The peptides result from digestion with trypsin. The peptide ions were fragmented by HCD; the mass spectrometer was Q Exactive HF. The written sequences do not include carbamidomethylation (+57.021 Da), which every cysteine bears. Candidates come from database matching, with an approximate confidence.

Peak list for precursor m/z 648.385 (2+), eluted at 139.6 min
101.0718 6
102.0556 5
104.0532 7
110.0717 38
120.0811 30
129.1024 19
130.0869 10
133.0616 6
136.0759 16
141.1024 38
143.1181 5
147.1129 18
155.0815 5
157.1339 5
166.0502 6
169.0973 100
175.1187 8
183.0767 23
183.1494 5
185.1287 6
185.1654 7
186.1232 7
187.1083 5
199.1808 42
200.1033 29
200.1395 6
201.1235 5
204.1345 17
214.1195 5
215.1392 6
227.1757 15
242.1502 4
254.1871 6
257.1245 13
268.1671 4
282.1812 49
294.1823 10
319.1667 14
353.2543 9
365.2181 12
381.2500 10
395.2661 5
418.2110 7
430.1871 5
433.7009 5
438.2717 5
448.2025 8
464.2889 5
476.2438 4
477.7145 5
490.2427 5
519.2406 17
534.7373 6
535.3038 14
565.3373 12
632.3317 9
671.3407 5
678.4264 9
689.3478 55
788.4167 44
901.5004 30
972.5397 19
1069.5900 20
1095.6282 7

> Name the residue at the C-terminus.
Lysine [K].

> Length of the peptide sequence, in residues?
Its length is 13 residues.

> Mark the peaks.
147.1129 is y_1; 204.1345 is y_2; 448.2025 is y_4; 519.2406 is y_5; 632.3317 is y_6; 689.3478 is y_7; 788.4167 is y_8; 901.5004 is y_9; 972.5397 is y_10; 1069.5900 is y_11; 535.3038 is y_11++; 227.1757 is b_2; 395.2661 is b_4; 129.1024 is y_1-H2O; 130.0869 is y_1-NH3; 186.1232 is y_2-H2O; 187.1083 is y_2-NH3; 671.3407 is y_7-H2O; 199.1808 is a_2; 242.1502 is GLA internal; 282.1812 is LPA internal; 381.2500 is PAIV internal; 438.2717 is PAIVG internal; 102.0556 is E immonium

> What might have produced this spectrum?
LLPAIVGLAEDGK, 0.99

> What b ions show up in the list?
b2 and b4.

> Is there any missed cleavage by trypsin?
No missed sites.

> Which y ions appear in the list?
y1, y2, y4, y5, y6, y7, y8, y9, y10 and y11.